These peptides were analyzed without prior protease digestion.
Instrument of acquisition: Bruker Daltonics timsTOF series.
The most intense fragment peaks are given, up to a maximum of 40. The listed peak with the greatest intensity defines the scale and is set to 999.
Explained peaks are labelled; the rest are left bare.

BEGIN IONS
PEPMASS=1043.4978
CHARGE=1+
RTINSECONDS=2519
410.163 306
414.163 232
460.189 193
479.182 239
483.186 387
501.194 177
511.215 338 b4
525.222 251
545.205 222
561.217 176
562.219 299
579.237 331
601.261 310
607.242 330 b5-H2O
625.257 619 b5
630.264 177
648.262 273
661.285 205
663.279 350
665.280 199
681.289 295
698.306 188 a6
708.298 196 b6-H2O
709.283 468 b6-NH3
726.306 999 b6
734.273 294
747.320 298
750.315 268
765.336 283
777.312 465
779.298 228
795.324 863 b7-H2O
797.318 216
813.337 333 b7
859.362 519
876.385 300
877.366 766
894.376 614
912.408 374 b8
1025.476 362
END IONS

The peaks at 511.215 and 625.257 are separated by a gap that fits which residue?
The match is asparagine (N): gap 114.042, residue mass 114.043.

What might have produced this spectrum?
FFDTNTSVL 99%